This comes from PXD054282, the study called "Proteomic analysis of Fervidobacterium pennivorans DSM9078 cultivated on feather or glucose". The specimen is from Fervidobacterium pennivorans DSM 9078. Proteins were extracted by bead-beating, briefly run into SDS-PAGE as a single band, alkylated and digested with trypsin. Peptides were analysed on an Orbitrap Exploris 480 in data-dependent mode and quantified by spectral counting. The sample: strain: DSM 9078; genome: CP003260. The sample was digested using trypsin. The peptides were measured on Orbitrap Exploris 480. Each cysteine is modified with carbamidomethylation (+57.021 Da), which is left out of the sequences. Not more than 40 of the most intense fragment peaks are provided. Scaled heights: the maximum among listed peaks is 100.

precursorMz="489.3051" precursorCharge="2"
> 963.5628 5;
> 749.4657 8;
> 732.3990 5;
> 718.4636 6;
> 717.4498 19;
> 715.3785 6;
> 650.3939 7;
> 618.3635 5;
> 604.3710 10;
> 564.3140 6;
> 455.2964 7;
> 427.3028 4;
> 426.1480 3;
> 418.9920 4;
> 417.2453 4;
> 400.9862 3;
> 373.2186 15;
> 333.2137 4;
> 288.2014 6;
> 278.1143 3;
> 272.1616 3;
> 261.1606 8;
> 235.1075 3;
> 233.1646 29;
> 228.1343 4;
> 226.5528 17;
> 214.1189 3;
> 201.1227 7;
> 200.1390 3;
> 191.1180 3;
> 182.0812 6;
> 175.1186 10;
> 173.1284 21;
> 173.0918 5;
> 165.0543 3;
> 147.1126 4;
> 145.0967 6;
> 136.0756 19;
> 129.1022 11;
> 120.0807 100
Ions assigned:
ion	m/z
immonium F	120.08
y1-H2O	129.10
y1	147.11
IS-CO internal	173.13
IS internal	201.12
a2	233.16
b2	261.16
ISA internal	272.16
y3	333.21
y6	604.37
y7	717.45
Top hit: FIISALSVK
Confidence: probable
Molecular formula: C47H80N10O12
Calculated monoisotopic mass: 976.5957 Da
Intensity explained: 55%
Backbone bonds with an ion: 4 of 8
Protein's organism: Fervidobacterium pennivorans
Observed mass: 976.596 Da
Order not fixed by the main ion series: F1-I2, S4-L6, S7-V8